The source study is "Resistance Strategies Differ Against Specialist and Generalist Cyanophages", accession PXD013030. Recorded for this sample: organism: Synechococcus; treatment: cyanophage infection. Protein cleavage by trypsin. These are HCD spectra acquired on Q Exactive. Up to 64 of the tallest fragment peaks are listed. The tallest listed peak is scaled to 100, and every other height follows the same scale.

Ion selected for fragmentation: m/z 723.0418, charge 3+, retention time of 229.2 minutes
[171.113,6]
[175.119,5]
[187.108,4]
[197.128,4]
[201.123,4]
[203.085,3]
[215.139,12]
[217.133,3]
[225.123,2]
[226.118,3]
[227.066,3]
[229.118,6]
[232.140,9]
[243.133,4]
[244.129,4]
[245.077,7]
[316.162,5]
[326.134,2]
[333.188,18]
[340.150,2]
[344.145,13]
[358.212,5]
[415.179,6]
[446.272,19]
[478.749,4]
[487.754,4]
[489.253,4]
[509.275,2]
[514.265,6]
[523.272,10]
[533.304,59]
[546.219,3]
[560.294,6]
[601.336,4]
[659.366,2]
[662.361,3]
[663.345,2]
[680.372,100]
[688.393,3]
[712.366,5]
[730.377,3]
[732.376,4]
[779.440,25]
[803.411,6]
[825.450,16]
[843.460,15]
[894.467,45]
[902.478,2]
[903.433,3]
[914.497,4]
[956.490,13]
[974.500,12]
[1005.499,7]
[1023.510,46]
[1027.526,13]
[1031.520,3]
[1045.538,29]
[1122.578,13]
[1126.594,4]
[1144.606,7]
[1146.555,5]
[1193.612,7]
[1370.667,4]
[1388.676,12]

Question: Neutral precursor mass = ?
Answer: Evaluating 3 × (m/z − 1.00728) gives 2166.104 Da.

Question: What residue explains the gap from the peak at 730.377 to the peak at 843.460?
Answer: The difference is 113.083, which corresponds to leucine or isoleucine (L/I), residue mass 113.084.

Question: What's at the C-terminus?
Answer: Arginine, written R.

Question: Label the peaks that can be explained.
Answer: 171.113 is internal AV, 175.119 is y1, 201.123 is internal SI, 203.085 is internal MA, 215.139 is a2, 225.123 is b2-H2O, 227.066 is internal ED-H2O, 229.118 is internal ID, 232.140 is y2, 243.133 is b2, 244.129 is internal DK, 245.077 is internal ED, 316.162 is y3-NH3, 326.134 is internal VED-H2O, 333.188 is y3, 340.150 is b3-H2O, 344.145 is internal VED, 358.212 is internal PFL, 415.179 is internal AVED, 446.272 is y4, 478.749 is b8-H2O++, 487.754 is b8++, 489.253 is internal PFLM, 514.265 is b9-H2O++, 523.272 is b9++, 533.304 is y5, 560.294 is internal PFLMA, 662.361 is y6-H2O, 663.345 is y6-NH3, 680.372 is y6, 712.366 is b6-H2O, 730.377 is b6, 779.440 is y7, 825.450 is b7-H2O, 843.460 is b7, 894.467 is y8, 956.490 is b8-H2O, 974.500 is b8, 1005.499 is y9-H2O, 1023.510 is y9, 1027.526 is b9-H2O, 1045.538 is b9, 1122.578 is y10, 1126.594 is b10-H2O, 1144.606 is b10, 1193.612 is y11, 1370.667 is b12-H2O, 1388.676 is b12

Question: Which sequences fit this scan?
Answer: EIDKPFLMAVEDVFSITGR [99%]

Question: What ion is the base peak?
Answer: m/z 680.372 is assigned as y6, that is, the last 6 residues (FSITGR), charge 1+.

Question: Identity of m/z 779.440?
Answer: Peak m/z 779.440 -> y7: the last 7 residues (VFSITGR), charge 1+.

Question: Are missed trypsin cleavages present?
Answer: There are none.

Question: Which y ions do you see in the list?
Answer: y1, y2, y3, y4, y5, y6, y7, y8, y9, y10 and y11.